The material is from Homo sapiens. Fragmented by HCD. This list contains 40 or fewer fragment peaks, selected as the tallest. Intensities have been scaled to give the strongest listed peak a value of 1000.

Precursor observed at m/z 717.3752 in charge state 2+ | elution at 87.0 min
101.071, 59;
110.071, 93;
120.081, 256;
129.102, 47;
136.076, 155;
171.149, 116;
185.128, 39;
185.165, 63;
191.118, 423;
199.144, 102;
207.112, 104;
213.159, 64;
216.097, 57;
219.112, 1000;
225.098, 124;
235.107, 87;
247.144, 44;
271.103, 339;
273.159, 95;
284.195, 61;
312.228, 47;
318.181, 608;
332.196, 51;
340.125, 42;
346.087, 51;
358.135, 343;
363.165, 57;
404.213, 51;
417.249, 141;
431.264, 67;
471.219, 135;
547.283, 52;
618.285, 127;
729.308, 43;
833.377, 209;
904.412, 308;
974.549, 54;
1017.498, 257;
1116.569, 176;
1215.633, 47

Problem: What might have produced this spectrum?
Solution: AFVVLASQFLSHD (secure)

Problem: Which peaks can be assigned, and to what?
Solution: b2 at 219.112; b3 at 318.181; a2 at 191.118; y3 at 358.135; y2 at 271.103; y8 at 904.412; y9 at 1017.498; Imm-F at 120.081; y7 at 833.377; y10 at 1116.569; b4 at 417.249; y4 at 471.219; y5 at 618.285; internal SH at 225.098; internal VV-CO at 171.149; internal VV at 199.144; Imm-H at 110.071; internal VL at 213.159; internal VL-CO at 185.165; internal VLA at 284.195; Imm-Q at 101.071; internal SQ at 216.097; internal SQF at 363.165; y11 at 1215.633; internal VVL at 312.228; internal FV at 247.144; y3-H2O at 340.125; internal LA at 185.128

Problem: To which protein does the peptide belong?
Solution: Acyl-coenzyme A synthetase ACSM2A, mitochondrial (ACSM2A, Q08AH3), residues 507 to 519.

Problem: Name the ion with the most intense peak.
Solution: Peak at m/z 219.112, assigned b2: the first 2 residues (AF), charge 1+.

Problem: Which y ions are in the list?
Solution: y2, y3, y4, y5, y7, y8, y9, y10 and y11.

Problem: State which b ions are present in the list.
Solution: b2, b3 and b4.